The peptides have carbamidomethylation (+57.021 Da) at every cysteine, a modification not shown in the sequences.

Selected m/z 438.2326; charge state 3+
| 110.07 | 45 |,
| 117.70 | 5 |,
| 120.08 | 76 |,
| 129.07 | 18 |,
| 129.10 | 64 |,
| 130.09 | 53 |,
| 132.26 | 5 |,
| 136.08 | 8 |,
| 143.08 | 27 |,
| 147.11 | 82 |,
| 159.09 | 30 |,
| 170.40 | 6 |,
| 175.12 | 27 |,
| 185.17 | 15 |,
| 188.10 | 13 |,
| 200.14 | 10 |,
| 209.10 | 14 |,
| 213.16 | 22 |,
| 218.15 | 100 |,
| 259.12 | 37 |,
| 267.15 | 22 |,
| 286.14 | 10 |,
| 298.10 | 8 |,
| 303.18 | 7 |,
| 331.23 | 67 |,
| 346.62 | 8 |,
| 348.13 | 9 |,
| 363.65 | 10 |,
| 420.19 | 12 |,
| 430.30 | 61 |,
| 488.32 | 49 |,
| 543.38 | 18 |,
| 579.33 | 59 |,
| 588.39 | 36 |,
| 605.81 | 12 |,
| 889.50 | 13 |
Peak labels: 147.11 y1, 218.15 y2, 331.23 y3, 430.30 y4, 543.38 y5, 889.50 y7, 129.10 y1-H2O, 130.09 y1-NH3, 200.14 y2-H2O, 188.10 a2, 185.17 LV-CO internal, 209.10 AH internal, 213.16 LV internal, 298.10 HC internal, 110.07 Imm-H, 159.09 Imm-W
Peptide: NTAHCWLVIAK
Match confidence: confident
Alternatives: none found
Monoisotopic mass: 1311.6758 Da | Error: +0.1 ppm | Intensity explained: 58% | Backbone bonds with an ion: 6 of 10 | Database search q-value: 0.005 | Protein: ADP/ATP translocase (Ant2, O62526) | Taxon: Drosophila melanogaster | Order not shown by the fragments: N1-H4, C5-W6

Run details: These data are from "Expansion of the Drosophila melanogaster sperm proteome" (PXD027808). organism=Drosophila melanogaster. The sample: strain: w1118; material: sperm from seminal vesicles; time: 7 days old; medium: cornmeal medium. Peptides were produced with trypsin as the protease. These spectra were measured on Q Exactive.